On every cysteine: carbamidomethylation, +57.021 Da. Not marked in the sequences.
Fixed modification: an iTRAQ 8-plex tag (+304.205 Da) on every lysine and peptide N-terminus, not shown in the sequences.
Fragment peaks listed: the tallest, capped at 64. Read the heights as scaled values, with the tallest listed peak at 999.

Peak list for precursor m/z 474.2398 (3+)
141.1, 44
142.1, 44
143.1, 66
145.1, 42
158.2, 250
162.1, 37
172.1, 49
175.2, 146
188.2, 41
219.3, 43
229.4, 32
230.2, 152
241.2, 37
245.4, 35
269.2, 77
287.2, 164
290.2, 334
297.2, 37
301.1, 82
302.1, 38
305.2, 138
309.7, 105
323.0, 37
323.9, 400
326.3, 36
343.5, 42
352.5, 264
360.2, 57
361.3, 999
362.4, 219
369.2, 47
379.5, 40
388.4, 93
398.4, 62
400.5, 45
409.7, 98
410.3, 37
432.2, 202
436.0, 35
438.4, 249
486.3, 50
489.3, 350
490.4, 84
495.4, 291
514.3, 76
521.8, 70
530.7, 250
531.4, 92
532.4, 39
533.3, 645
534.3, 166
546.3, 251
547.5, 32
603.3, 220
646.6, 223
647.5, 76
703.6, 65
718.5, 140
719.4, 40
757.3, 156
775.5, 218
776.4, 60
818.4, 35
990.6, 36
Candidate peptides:
* GGNIGDGGGAADR | 99%
Modified residues: only the fixed ones
Monoisotopic mass: 1419.7009 Da
Matched intensity: 72%
Protein match: Transitional endoplasmic reticulum ATPase (Vcp, P46462)
Position in protein: 587-599
Residues the ladder does not order: G1-N3
Peak assignments:
ion	m/z
y1-NH3	158.2
y1	175.2
y2	290.2
b4 2+	323.9
b5 2+	352.5
y3	361.3
y9 2+	388.4
b6 2+	409.7
y4	432.2
b7 2+	438.4
y5	489.3
y5 isotope	490.4
b9 2+	495.4
y12 2+ or b10 2+	530.7
b3	533.3
b3 isotope	534.3
y6	546.3
y6 isotope	547.5
y7	603.3
b4	646.6
b4 isotope	647.5
b5	703.6
y8	718.5
y8 isotope	719.4
y9	775.5
y9 isotope	776.4
b6	818.4

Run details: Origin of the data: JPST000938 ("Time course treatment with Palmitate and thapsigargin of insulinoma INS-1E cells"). The biological material was derived from Rattus rattus. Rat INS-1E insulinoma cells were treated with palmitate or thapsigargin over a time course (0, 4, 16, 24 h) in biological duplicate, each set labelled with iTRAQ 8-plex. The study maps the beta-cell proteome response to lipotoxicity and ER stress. The sample: material: INS-1E insulinoma cells; strain: INS-1E. Enzyme used for proteolysis: trypsin. Fragmentation: CID; instrument: LTQ Orbitrap Velos. Expect fragment mass errors of up to 0.5 m/z.